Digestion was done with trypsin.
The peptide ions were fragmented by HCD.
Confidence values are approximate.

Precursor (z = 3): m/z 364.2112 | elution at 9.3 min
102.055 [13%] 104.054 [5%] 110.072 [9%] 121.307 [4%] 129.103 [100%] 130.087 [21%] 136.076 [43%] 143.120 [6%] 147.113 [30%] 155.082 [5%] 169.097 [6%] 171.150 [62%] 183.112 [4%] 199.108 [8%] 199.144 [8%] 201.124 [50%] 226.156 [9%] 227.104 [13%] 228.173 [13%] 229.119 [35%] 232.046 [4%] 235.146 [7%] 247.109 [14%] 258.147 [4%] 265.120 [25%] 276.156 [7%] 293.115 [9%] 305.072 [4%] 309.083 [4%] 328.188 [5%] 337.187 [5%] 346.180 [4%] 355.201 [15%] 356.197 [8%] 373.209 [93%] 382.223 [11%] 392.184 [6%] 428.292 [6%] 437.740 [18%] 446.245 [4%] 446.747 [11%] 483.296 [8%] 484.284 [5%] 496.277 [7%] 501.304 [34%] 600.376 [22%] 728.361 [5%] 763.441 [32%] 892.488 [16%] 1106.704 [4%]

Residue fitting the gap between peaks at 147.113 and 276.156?
Delta = 129.043; match: glutamate (E) (residue mass 129.043).

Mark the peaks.
147.113,y1
276.156,y2
373.209,y3
501.304,y4
600.376,y5
763.441,y6
382.223,y6^2
892.488,y7
446.747,y7^2
496.277,y8^2
199.144,b2
328.188,b3
129.103,y1-H2O
130.087,y1-NH3
258.147,y2-H2O
355.201,y3-H2O
483.296,y4-H2O
484.284,y4-NH3
437.740,y7-H2O^2
171.150,a2
199.108,internal PE-CO
201.124,internal VE-CO
226.156,internal KP
227.104,internal PE
228.173,internal VK
229.119,internal VE
265.120,internal EY-CO
293.115,internal EY
392.184,internal VEY
102.055,immonium E
136.076,immonium Y

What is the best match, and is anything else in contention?
1. VVEYVKPEK | 99%

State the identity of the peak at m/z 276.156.
The peak at m/z 276.156 is y2: the last 2 residues (EK), charge 1+.